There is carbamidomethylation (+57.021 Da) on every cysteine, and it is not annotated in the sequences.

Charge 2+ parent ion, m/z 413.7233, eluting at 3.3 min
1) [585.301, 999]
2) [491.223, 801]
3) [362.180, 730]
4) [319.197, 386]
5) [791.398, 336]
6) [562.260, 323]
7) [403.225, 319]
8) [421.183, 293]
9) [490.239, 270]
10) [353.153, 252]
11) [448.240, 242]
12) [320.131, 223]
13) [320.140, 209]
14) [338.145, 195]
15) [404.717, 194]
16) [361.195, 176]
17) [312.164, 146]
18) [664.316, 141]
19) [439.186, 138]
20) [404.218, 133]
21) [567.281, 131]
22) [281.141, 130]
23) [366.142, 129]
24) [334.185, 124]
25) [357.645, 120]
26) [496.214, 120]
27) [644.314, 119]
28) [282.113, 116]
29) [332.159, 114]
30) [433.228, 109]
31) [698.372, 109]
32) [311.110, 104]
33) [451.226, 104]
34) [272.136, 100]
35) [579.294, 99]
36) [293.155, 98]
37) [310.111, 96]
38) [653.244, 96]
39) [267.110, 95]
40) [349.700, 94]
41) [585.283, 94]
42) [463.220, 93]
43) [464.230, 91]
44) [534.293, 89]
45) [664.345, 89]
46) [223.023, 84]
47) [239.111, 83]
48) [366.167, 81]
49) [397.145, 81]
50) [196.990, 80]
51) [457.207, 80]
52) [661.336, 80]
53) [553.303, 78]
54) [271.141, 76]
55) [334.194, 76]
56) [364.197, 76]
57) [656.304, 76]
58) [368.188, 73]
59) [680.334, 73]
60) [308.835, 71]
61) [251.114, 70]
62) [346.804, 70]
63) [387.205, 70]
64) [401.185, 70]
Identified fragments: 319.197 is y3 | 448.240 is y4 | 585.301 is y5 | 293.155 is y5++ | 698.372 is y6 | 349.700 is y6++ | 579.294 is b5 | 680.334 is b6 | 567.281 is y5-H2O | 361.195 is b3-H2O | 362.180 is b3-NH3 | 490.239 is b4-H2O | 491.223 is b4-NH3 | 562.260 is b5-NH3 | 281.141 is b5-H2O++ | 332.159 is b6-NH3++ | 404.717 is prec-H2O++ | 267.110 is HE internal | 338.145 is HEA internal
Proposed sequence: QLHEATK (very high)
PTMs: none; Formula: C35H59N11O12; Monoisotopic mass: 825.4345 Da; Precursor error: -2.9 ppm; Share of listed intensity explained: 50%; Species: Caulobacter vibrioides; Residues the ladder does not order: none

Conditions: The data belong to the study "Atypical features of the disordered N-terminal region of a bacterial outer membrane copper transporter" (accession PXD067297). Organism: Caulobacter vibrioides NA1000. The peptides come from proteins digested with trypsin. MS instrument: timsTOF Pro.